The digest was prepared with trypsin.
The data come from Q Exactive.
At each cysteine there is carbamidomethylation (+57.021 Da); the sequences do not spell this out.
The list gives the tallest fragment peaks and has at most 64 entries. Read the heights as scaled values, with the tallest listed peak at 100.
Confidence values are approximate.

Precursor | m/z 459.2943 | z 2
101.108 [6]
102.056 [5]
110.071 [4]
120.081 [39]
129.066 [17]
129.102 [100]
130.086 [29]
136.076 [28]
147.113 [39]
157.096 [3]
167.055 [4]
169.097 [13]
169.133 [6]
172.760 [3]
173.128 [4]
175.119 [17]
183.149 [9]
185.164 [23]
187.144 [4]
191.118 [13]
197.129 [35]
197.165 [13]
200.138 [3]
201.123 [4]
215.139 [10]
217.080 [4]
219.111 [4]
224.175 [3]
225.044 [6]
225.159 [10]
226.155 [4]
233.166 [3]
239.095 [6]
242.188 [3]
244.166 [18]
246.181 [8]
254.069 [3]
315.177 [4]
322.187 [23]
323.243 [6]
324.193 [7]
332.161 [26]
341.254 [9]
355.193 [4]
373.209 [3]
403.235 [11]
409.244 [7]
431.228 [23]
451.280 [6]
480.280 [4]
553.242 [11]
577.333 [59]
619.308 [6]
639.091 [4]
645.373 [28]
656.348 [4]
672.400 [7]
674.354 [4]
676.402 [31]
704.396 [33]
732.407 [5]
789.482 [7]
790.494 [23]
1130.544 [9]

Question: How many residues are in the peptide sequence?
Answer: Residue count: 8.

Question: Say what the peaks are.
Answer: y1-H2O+ = 129.102 | y5+ = 577.333 | y1+ = 147.113 | y6+ = 676.402 | y1-NH3+ = 130.086 | immonium Y = 136.076 | int(PAY) = 332.161 | int(VPAY) = 431.228 | b2-NH3+ = 225.159 | b3+ = 341.254 | y2+ = 246.181 | y7+ = 789.482 | y3+ = 409.244 | b3-H2O+ = 323.243 | a1+ = 101.108 | y4+ = 480.280 | b2+ = 242.188 | b2-H2O+ = 224.175

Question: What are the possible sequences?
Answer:
#1 KLVPAYVK 99%

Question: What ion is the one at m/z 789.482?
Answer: Peak at m/z 789.482, assigned y7+: the last 7 residues (LVPAYVK), charge 1+.

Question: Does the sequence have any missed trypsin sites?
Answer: 1 (after K1).